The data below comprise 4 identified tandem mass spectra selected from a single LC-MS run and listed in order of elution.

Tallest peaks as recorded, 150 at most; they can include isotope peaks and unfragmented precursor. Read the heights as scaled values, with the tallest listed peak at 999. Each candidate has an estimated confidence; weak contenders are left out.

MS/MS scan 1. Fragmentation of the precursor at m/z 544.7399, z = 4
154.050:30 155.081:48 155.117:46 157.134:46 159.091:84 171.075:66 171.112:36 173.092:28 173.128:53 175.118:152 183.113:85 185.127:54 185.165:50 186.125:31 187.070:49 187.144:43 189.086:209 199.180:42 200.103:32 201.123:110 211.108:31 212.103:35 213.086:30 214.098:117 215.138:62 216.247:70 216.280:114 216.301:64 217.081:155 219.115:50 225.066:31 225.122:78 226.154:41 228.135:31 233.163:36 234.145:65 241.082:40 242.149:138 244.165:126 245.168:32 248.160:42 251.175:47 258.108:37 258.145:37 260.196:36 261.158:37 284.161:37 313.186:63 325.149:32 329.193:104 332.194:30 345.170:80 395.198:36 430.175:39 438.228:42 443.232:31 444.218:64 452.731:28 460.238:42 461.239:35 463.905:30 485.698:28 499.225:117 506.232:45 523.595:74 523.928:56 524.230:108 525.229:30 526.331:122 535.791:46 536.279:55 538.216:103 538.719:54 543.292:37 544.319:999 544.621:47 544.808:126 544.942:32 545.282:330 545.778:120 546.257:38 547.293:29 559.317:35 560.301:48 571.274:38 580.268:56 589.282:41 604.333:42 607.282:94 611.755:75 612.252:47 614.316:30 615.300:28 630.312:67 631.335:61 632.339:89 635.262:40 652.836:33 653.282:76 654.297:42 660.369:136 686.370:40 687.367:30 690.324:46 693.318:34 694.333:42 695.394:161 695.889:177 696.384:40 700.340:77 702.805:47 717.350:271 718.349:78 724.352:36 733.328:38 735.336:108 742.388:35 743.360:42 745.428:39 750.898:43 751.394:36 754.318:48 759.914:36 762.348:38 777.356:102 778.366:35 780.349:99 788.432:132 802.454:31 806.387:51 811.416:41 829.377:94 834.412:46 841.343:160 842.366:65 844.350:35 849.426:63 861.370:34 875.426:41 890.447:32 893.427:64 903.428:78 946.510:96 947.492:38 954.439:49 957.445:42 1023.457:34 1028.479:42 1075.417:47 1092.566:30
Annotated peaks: 189.086 a_2 | 841.343 y_7 | 217.081 b_2 | 524.230 y_4 | 538.216 b_9 2+ | 777.356 y_7-CH4SO | 653.282 y_5 | 611.755 b_10 2+ | 538.719 b_9 2+ isotope | 954.439 y_8 | 754.318 y_6 | 702.805 b_12-H2O 2+ | 1075.417 b_9 | 612.252 b_10 2+ isotope | 690.324 y_6-CH4SO | 506.232 y_4-H2O | 248.160 y_2 | 460.238 y_4-CH4SO | 589.282 y_5-CH4SO | 635.262 y_5-H2O | 762.348 b_13 2+ | 395.198 y_3 | 778.366 y_7-CH4SO isotope | 890.447 y_8-CH4SO | 525.229 y_4 isotope
Call: SEEDGKEYHFISTEEM(+15.99)TK
Match probability: 90%
Close rivals: none in contention
Calculated mass: 2174.9314 Da
Explained intensity: 16%
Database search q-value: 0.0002
Precursor neutral mass: 2174.930 Da

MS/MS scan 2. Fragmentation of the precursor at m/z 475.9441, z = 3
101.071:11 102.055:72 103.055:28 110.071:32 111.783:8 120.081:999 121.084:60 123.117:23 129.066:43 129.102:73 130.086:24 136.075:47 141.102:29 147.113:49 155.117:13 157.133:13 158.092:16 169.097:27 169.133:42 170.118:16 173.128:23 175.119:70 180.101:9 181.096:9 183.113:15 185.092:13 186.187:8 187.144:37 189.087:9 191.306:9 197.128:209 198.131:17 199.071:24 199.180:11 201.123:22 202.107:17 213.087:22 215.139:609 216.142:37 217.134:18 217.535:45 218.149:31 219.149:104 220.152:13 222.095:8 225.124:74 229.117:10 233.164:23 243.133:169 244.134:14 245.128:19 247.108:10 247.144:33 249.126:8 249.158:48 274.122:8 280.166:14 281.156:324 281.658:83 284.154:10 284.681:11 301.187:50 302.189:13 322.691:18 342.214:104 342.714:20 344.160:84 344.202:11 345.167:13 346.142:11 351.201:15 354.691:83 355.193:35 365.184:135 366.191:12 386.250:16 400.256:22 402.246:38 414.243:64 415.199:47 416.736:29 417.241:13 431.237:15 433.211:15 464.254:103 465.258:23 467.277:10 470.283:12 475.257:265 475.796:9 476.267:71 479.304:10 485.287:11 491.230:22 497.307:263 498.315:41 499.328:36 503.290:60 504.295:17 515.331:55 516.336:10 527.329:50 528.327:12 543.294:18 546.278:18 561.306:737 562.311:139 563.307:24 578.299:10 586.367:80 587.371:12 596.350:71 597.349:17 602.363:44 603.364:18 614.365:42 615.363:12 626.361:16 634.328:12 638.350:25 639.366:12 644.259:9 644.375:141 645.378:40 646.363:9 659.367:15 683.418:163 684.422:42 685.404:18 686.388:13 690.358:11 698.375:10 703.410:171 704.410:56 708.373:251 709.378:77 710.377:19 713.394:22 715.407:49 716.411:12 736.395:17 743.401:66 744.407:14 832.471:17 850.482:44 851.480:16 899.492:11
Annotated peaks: 683.418 y_6 | 342.214 y_6 2+ | 586.367 y_5 | 102.055 imm(E) | 596.350 b_6-H2O | 175.119 y_1 | 743.401 b_7 | 414.243 b_4 | 515.331 y_4 | 527.329 b_5 | 715.407 a_7 | 684.422 y_6 isotope | 614.365 b_6 | 402.246 y_3 | 342.714 y_6 2+ isotope | 597.349 b_6-H2O isotope | 626.361 b_12 2+ | 158.092 y_1-NH3 | 386.250 a_4 | 744.407 b_7 isotope | 716.411 a_7 isotope | 528.327 b_5 isotope | 587.371 y_5 isotope | 101.071 imm(Q) | 899.492 y_8 | 516.336 y_4 isotope
Call: RGSLLSEPAIQVR
Match probability: 90%
Close rivals: none in contention
Calculated mass: 1424.8100 Da
Explained intensity: 13%
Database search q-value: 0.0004
Precursor neutral mass: 1424.810 Da
Probable second peptide in the scan: VFTVNTLR, charge 2, m/z 475.28; its peaks: 247.144 b_2 | 503.290 y_4 | 561.306 b_5 | 602.363 y_5 | 703.410 y_6 | 850.482 y_7

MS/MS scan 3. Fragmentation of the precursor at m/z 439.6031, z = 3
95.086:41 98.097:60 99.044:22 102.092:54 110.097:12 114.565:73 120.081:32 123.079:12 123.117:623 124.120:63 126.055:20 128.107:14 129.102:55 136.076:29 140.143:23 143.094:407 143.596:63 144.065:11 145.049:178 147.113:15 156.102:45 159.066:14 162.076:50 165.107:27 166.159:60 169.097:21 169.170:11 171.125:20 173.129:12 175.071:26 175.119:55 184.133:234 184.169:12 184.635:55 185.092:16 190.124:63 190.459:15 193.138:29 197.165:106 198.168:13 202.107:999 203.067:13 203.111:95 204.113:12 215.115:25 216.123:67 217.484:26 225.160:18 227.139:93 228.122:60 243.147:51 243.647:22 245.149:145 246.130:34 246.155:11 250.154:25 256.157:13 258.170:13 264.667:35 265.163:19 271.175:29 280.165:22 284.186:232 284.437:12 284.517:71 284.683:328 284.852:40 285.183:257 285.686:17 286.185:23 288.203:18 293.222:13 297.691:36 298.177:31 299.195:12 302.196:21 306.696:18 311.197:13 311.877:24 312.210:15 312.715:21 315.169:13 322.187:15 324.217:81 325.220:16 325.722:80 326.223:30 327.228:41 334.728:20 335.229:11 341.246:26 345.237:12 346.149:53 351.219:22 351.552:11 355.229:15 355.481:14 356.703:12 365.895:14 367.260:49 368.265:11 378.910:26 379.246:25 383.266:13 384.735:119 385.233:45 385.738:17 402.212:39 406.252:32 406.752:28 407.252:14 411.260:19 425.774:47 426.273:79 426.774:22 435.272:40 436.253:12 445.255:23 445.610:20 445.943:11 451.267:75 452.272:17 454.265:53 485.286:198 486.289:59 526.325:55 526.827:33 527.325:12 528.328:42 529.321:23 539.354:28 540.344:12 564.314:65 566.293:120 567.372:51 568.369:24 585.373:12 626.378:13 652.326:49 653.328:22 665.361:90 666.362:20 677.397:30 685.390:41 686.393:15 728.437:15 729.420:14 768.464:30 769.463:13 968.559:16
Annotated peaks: 566.293 y_4 | 665.361 y_5 | 426.273 b_4 | 451.267 y_3 | 175.119 y_1 | 136.076 imm(Y) | 271.175 y_2-NH3 | 539.354 b_5 | 666.362 y_5 isotope | 288.203 y_2 | 225.160 b_2-NH3 | 452.272 y_3 isotope
Call: IKPSLIVDYLR
Match probability: 90%
Close rivals: none in contention
Calculated mass: 1315.7864 Da
Explained intensity: 7%
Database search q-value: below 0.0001
Precursor neutral mass: 1315.787 Da

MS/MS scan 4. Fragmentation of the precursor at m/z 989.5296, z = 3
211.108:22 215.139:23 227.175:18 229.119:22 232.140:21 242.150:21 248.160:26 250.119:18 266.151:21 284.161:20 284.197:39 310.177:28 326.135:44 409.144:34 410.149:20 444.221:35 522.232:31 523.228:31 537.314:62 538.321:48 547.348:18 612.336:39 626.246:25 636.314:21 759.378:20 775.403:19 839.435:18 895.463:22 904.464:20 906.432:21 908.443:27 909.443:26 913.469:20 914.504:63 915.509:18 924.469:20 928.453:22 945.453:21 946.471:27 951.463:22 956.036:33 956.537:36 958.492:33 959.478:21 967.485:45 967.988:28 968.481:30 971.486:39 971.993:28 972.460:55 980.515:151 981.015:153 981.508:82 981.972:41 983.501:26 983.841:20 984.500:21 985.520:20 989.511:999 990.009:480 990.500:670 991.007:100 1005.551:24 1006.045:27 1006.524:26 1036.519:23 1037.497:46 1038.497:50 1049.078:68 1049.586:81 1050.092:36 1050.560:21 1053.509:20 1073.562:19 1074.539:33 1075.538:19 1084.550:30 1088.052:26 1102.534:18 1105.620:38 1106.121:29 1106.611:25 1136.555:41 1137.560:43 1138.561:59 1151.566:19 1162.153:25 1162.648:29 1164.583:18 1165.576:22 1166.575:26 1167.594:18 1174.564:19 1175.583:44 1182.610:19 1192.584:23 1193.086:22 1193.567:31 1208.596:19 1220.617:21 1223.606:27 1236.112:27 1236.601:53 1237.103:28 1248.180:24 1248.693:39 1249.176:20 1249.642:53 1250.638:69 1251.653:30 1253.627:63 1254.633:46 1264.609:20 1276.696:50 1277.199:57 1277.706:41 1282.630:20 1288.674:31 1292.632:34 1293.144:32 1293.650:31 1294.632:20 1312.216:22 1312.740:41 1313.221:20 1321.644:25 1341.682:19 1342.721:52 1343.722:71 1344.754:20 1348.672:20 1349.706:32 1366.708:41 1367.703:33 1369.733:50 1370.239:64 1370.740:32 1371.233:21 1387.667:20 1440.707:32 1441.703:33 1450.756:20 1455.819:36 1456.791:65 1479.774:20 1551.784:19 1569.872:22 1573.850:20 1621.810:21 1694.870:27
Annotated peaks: 1049.586 y_19 2+ isotope | 1049.078 y_19 2+ | 1370.239 y_26 2+ isotope | 1277.199 y_24 2+ isotope | 1369.733 y_26 2+ | 1038.497 b_11-H2O | 1276.696 y_24 2+ | 326.135 b_3-H2O | 1277.706 y_24 2+ 2nd isotope | 1105.620 y_20 2+ | 956.537 y_17 2+ isotope | 1050.092 y_19 2+ 2nd isotope | 956.036 y_17 2+ | 1370.740 y_26 2+ 2nd isotope | 1106.121 y_20 2+ isotope | 1162.648 y_21 2+ isotope | 1006.045 y_18 2+ isotope | 248.160 y_2 | 1162.153 y_21 2+ | 626.246 b_7-H2O | 1248.180 y_23 2+ | 1005.551 y_18 2+ | 1312.216 y_25 2+ | 229.119 b_2 | 211.108 b_2-H2O | 1371.233 y_26 2+ 3rd isotope | 1573.850 y_14 | 547.348 y_5
Call: EVDAGGDLISVSHLNDSDKLQLLSLVTK
Match probability: 90%
Close rivals: none in contention
Calculated mass: 2965.5608 Da
Explained intensity: 14%
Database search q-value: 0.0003
Precursor neutral mass: 2965.567 Da

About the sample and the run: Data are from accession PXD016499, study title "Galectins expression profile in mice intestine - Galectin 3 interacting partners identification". Sample species: Mus musculus. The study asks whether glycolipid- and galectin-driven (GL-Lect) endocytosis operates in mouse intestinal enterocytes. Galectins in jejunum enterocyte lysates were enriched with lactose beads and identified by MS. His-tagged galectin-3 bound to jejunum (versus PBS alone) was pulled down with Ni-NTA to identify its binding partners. Recorded for this sample: strain: C57BL/6; material: jejunum enterocytes. Proteolysis: trypsin. The technique used to fragment the peptides was HCD.